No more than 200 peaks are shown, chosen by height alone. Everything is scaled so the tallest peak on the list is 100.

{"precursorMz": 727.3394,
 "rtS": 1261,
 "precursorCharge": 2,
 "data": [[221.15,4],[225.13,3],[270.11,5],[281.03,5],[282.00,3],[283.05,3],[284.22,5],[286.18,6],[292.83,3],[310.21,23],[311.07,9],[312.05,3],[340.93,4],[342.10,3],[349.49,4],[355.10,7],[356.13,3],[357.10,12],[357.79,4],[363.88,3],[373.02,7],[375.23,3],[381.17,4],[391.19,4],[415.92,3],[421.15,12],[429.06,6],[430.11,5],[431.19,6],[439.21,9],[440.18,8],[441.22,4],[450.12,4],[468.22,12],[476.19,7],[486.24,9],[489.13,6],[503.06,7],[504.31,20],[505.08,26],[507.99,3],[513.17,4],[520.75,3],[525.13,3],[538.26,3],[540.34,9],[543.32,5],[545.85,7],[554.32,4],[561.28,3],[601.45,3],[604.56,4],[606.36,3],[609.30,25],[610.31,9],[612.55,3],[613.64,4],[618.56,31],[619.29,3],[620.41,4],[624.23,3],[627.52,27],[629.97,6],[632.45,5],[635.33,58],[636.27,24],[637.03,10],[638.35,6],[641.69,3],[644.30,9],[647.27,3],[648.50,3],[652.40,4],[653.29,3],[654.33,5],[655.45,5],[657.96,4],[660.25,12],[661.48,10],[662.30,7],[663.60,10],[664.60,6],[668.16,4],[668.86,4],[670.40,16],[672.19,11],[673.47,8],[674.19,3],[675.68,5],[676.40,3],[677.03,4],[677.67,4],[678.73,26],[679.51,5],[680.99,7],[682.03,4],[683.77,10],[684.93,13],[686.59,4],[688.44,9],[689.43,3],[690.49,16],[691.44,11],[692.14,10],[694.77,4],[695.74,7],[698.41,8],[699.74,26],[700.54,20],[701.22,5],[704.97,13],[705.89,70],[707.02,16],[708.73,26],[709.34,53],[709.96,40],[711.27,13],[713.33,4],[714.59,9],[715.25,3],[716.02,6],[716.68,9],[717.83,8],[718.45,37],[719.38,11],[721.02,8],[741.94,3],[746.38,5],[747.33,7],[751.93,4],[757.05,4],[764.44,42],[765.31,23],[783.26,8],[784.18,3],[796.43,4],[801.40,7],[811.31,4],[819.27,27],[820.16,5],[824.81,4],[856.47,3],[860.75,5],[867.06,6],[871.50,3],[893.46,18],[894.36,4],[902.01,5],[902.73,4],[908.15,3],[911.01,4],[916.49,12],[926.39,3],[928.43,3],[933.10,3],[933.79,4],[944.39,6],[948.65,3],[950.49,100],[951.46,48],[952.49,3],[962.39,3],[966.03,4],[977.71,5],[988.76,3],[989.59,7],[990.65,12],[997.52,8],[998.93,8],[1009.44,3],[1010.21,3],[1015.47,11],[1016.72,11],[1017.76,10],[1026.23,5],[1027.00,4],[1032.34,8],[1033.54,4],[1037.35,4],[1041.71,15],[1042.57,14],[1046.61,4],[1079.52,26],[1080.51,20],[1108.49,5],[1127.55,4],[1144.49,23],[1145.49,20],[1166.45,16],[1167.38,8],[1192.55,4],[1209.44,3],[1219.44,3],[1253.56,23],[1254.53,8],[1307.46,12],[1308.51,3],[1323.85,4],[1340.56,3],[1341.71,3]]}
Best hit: LSSSEGEEPVEYK, near certain
Mods: none | Elemental formula: C62H96N14O26 | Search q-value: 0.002 | Taxon: Homo sapiens | Specificity: one end was not made by the enzyme | Stretches of unproven order: none
Annotated peaks:
310.21  y2
357.10  b4-H2O
375.23  b4
439.21  y3
486.24  b5-H2O
504.31  b5
538.26  y4
540.34  y9²⁺
561.28  b6
627.52  y11²⁺
635.33  y5
636.27  y5 13C
718.45  p-H2O²⁺
746.38  y6-H2O
764.44  y6
765.31  y6 13C
801.40  b8-H2O
819.27  b8
820.16  b8 13C
893.46  y7
894.36  y7 13C
916.49  b9
950.49  y8
951.46  y8 13C
997.52  b10-H2O
1015.47  b10
1079.52  y9
1080.51  y9 13C
1144.49  b11
1145.49  b11 13C
1166.45  y10
1167.38  y10 13C
1253.56  y11
1254.53  y11 13C
1307.46  b12
1308.51  b12 13C
1340.56  y12
1341.71  y12 13C

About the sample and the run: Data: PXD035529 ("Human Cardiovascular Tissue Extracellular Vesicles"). The sample: organism: Homo sapiens; material: aortic valve tissue extracellular vesicles. The proteins were cleaved with trypsin. Note that the data were acquired on Orbitrap Fusion Lumos with CID fragmentation. Expect fragment mass errors of up to 0.5 m/z.